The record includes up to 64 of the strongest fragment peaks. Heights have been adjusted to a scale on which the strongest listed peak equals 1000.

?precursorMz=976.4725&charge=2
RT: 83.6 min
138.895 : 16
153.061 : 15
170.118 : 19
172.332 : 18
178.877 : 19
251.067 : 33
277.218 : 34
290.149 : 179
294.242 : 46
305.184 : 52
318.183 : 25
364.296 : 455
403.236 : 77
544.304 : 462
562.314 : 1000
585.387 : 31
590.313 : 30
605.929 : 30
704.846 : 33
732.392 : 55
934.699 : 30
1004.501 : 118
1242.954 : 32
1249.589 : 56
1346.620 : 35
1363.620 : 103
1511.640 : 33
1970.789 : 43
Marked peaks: 305.184 is y3, 732.392 is y7, 1004.501 is y10, 1249.589 is y12, 1363.620 is y13, 290.149 is b2, 403.236 is b3, 1346.620 is y13-NH3
Possible identities:
1. [+43.0058]-VFIWNNMGSQGIQETGK	90%
Chemical formula: C85H130N24O27S | Calculated monoisotopic mass: 1950.9258 Da | Precursor mass error: +2.4 ppm | Matched intensity: 22% | Source protein: Zinc finger and BTB domain-containing protein 10 (ZBTB10, Q96DT7) | Protein positions: 557-573 | Measured neutral mass: 1950.930 Da | Residues the ladder does not order: V1-F2, N6-M7, G8-Q10, G11-E14, T15-K17

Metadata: The sample was sourced from Homo sapiens. Sample conditions: strain: U2OS; treatment: hydroxyurea; time: 2 h; extract: His10-SUMO-2 conjugate purification (denaturing). Protease: trypsin. These are HCD spectra.